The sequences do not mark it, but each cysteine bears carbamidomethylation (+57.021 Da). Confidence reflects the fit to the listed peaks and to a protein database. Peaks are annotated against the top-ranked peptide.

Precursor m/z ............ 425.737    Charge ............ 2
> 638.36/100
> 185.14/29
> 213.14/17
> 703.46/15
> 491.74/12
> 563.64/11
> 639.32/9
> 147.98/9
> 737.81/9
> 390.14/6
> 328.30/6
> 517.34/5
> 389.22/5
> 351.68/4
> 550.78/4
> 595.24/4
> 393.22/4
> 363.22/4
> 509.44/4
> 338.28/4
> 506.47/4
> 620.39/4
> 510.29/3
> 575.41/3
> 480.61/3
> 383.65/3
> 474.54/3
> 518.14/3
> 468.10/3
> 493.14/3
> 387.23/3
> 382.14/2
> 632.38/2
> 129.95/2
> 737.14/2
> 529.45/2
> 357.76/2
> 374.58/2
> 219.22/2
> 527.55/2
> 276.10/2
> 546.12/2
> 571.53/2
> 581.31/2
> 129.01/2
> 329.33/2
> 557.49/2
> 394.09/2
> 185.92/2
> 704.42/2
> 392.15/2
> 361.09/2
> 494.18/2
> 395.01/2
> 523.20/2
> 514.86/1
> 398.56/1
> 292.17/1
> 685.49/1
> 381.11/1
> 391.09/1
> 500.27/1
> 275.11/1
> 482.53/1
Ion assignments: y1 147.98, y2 219.22, y3 276.10, y6 638.36, b2 213.14, b5 575.41, b6 632.38, b7 703.46, y6-H2O 620.39, a2 185.14, y6 13C 639.32, b7 13C 704.42
Putative peptide: LVKSFGAE, very strong, 99%
Modified residues: none
Molecular formula: C39H63N9O12
Share of listed intensity explained: 54%
Bonds covered: 4 of 7
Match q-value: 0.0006
Protein match: Alcohol dehydrogenase (adh1, P00332)
Residues: 212-219
Species: Schizosaccharomyces pombe
Neutral mass: 849.459 Da
Residues the ladder does not order: L1-V2, K3-F5

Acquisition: The sample was sourced from Schizosaccharomyces pombe OY26. Sample details: strain: oy26; material: whole cell lysate; extract: in-gel digest with GluC. The proteins had been digested by Glu-C. Mass spectrometer: LTQ Orbitrap Elite. Fragmentation method: CID. Fragments were measured at unit resolution, so match them within 0.5 m/z.